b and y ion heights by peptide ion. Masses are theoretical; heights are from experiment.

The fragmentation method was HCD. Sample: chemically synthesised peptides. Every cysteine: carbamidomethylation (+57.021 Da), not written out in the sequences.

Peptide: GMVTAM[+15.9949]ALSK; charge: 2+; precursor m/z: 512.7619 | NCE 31
836.455   37 y8+
737.386   100 y7+
636.339   46 y6+
565.301   15 y5+
460.222   1 b5+
418.731   5 y8++
418.266   8 y4+
389.185   5 b4+
369.197   5 y7++
347.229   6 y3+
318.673   1 y6++
288.138   11 b3+
234.145   12 y2+
189.069   52 b2+
147.113   8 y1+

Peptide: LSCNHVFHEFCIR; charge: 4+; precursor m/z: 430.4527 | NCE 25
1008.472   1 y7+
861.404   1 y6+
759.840   1 y11++
724.345   7 y5+
679.825   8 y10++
622.803   4 y9++
595.302   7 y4+
562.751   1 b9++
554.274   3 y8++
535.906   100 y12+++
506.896   15 y11+++
504.740   3 y7++
498.229   1 b8++
453.552   1 y10+++
448.234   3 y3+
431.205   5 y6++
415.538   1 y9+++
306.632   1 b5++
288.203   1 y2+
224.620   1 y3++
201.123   3 b2+
175.119   2 y1+

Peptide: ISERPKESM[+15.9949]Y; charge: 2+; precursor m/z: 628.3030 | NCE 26
1142.515   17 y9+
1055.483   16 y8+
927.489   31 b8+
926.440   9 y7+
840.457   59 b7+
770.339   34 y6+
711.415   31 b6+
583.320   8 b5+
571.761   39 y9++
545.191   9 y4+
537.766   100 b9++
528.245   10 y8++
486.267   44 b4+
463.724   15 y7++
416.149   39 y3+
329.117   22 y2+
201.123   13 b2+
182.081   7 y1+